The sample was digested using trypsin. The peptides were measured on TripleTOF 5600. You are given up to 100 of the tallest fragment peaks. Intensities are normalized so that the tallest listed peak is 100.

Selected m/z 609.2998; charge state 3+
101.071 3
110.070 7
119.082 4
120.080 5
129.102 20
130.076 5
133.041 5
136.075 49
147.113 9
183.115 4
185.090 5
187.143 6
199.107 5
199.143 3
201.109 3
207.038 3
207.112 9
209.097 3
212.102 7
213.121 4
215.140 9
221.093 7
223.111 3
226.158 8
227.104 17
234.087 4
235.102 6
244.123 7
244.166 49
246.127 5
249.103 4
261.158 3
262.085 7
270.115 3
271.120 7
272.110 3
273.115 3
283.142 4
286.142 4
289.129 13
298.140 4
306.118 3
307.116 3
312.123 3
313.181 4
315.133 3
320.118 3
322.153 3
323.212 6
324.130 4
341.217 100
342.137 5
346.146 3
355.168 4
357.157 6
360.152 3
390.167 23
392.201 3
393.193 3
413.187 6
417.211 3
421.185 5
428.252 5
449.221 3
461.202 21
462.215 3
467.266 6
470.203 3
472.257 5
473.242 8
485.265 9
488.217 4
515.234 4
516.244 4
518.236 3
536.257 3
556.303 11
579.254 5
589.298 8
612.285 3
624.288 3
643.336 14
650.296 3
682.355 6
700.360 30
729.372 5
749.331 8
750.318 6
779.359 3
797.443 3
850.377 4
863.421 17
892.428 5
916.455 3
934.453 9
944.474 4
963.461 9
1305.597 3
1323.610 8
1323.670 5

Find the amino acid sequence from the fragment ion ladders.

The precursor sits at m/z 609.2998 with charge 3+, so the neutral mass is 1824.878 Da.

Reading from the C-terminal end, the y series starts at water plus a proton (19.018):
y1 147.113: +128.095 = K
y2 244.166: +97.053 = P
y3 341.217: +97.051 = P
y4 428.252: +87.035 = S
y5 485.265: +57.013 = G
y6 556.303: +71.038 = A
y7 643.336: +87.033 = S
y8 700.360: +57.024 = G
y9 863.421: +163.061 = Y
y10 934.453: +71.032 = A
y(n) 1323.610: +389.157 = unidentified residues
Delta mass, final y ion to intact peptide (MH+): 502.27 = unidentified residues

b series | from N-terminus | start H+ (1.007):
b2 215.140: +214.133 = a mass that would fit L/I + T
b(n) 729.372: +514.232 = unidentified residues
b(n) 892.428: +163.056 = Y
b(n) 963.461: +71.033 = A

Joining the ladders at b 215.140 and y 1323.610: 288.14 = a mass that would fit C(+57.02) + K
Joining the ladders at b 729.372 and y 1323.610: 226.09 = a mass that would fit E + P

Combined: [214.133][288.14][226.09]YAYGSAGSPPK. These steps give only the mass of each gap.

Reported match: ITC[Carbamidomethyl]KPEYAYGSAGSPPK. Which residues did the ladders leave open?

214.133 Da is IT, whose residues add up to 214.132.
288.14 Da is C[Carbamidomethyl]K, whose residues add up to 288.126.
226.09 Da is PE, whose residues add up to 226.095.
Whole peptide: calculated 1824.872 Da, measured 1824.878.

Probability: 0.99
Assigned peaks:
ion	m/z
y1-H2O	129.102
immonium C(cam)	133.041
immonium Y	136.075
y1	147.113
int SP	185.090
a2	187.143
int PE-CO	199.107
b2	215.140
int YG	221.093
int PE	227.104
y2	244.166
int TC[Carbamidomethyl]	262.085
y3	341.217
b3-H2O	357.157
int PEY	390.167
y4	428.252
int PEYA	461.202
y5-H2O	467.266
y5	485.265
y6	556.303
y7	643.336
y8-H2O	682.355
y8	700.360
b6	729.372
y9	863.421
b7	892.428
y10-H2O	916.455
y10	934.453
b8	963.461
y13-H2O	1305.597
y13	1323.610